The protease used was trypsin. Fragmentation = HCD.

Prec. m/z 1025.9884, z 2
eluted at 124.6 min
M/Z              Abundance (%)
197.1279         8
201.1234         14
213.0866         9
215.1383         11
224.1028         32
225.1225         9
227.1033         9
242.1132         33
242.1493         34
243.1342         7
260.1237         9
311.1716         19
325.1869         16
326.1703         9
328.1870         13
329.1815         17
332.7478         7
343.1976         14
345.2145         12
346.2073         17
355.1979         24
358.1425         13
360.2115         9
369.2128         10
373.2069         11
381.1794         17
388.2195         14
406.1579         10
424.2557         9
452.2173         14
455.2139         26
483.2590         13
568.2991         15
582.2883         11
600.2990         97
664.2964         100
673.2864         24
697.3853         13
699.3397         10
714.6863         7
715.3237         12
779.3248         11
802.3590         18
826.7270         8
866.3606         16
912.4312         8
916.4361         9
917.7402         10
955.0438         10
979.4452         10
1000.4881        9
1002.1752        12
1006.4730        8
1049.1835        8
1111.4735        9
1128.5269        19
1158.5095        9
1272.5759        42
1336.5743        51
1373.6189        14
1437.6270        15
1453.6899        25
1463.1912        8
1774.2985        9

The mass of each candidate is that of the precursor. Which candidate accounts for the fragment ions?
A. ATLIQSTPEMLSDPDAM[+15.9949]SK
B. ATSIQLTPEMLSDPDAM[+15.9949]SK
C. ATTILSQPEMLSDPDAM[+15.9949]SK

The answer is ATSIQLTPEMLSDPDAM[+15.9949]SK, option B. Totals of matched b and y ions: 8 for A, 10 for B and 7 for C.

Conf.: almost certain, 99%
Peaks accounted for:
242.1132  b3-H2O
260.1237  b3
311.1716  int. SIQ-H2O
325.1869  int. QLT-H2O
329.1815  int. SIQ
343.1976  int. QLT
345.2145  a4
355.1979  b4-H2O
358.1425  int. PEM
373.2069  b4
381.1794  y3
388.2195  y4-CH4SO
452.2173  y4
483.2590  b5-H2O
600.2990  y6-CH4SO
664.2964  y6
673.2864  int. PEMLSD
697.3853  b7-H2O
715.3237  y7-CH4SO
779.3248  y7
802.3590  y8-CH4SO
866.3606  y8
979.4452  y9
1272.5759  y12-CH4SO
1336.5743  y12
1373.6189  y13-CH4SO
1437.6270  y13